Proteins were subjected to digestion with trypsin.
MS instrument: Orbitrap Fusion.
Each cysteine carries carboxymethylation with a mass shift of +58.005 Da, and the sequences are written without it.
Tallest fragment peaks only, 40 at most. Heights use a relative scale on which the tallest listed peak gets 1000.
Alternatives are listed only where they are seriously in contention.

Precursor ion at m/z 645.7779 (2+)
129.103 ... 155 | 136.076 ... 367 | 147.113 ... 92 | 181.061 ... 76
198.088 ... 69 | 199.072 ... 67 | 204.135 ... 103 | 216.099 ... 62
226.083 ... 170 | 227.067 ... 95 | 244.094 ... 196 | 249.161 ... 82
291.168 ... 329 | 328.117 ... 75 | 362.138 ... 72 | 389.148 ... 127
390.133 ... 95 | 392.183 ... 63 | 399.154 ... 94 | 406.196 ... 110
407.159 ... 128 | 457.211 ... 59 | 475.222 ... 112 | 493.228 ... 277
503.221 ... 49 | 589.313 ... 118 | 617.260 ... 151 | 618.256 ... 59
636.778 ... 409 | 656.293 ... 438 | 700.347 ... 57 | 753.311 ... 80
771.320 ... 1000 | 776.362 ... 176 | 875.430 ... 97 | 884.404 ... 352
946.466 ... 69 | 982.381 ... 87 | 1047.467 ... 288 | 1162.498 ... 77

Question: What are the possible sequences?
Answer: QDYIDYSDSGK
Certainty: firm
Lower-ranked matches: none

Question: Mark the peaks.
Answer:
y7: 771.32
y6: 656.29
p-H2O++: 636.78
imm. Y: 136.08
y8: 884.40
y3: 291.17
y9: 1047.47
y5: 493.23
b2: 244.09
b2-H2O: 226.08
y1-H2O: 129.10
b5-H2O: 617.26
b3: 407.16
b3-H2O: 389.15
y5-H2O: 475.22
y4: 406.20
y2: 204.14
b2-NH3: 227.07
b3-NH3: 390.13
y1: 147.11
b8-H2O: 982.38
y7-H2O: 753.31
y10: 1162.50
internal DYI: 392.18
a2: 216.10
b4-NH3: 503.22